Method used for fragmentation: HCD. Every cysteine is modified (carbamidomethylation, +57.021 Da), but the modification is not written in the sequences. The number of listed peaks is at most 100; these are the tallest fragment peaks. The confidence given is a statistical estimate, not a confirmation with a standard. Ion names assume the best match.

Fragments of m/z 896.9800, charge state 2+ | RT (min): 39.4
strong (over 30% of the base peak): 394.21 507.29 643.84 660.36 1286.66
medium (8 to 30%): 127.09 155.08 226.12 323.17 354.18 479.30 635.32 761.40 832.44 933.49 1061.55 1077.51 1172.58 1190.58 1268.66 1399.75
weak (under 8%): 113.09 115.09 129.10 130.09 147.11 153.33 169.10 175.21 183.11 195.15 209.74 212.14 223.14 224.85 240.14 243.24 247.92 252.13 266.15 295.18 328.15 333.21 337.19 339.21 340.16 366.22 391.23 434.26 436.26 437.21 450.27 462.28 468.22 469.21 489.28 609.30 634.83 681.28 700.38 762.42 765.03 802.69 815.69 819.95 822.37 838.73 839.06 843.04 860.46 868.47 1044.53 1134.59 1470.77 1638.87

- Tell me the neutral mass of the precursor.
  1791.945 Da, from (m/z − 1.00728) × 2.

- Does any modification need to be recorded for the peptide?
  No, none to report.

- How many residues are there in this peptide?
  It has 18 residues.

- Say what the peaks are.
  147.11 is y1 +K | 333.21 is y3 +SV | 434.26 is y4 +T | 660.36 is y6 +PE | 761.40 is y7 +T | 832.44 is y8 +A | 933.49 is y9 +T | 1061.55 is y10 +Q | 1286.66 is y12 +PQ | 643.84 is y12++ | 1399.75 is y13 +L | 700.38 is y13++ | 1638.87 is y16 +PAA | 819.95 is y16++ | 868.47 is y17++ +P | 155.08 is b2 +GP | 252.13 is b3 +P | 323.17 is b4 +A | 394.21 is b5 +A | 507.29 is b6 +L | 860.46 is b9 +PQQ | 129.10 is y1-H2O | 130.09 is y1-NH3 | 1044.53 is y10-NH3 | 1172.58 is y11-NH3 | 1268.66 is y12-H2O | 634.83 is y12-H2O++ | 635.32 is y12-NH3++ | 489.28 is b6-H2O | 127.09 is a2 | 295.18 is a4 | 366.22 is a5 | 479.30 is a6 | 169.10 is PA internal | 226.12 is PQ internal | 240.14 is PAA internal | 266.15 is PPA internal | 328.15 is TPE internal | 337.19 is PPAA internal | 339.21 is LPQ internal | 354.18 is PQQ internal | 450.27 is PPAAL internal

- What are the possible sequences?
  1) GPPAALPQQTATPETSVK	firm, 99%

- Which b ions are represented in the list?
  b2, b3, b4, b5, b6 and b9.

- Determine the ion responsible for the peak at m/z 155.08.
  The signal at m/z 155.08 corresponds to b2, namely the first 2 residues (GP), charge 1+.

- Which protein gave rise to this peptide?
  Myosin light chain kinase 2, skeletal/cardiac muscle (MYLK2, Q9H1R3), residues 92 to 109.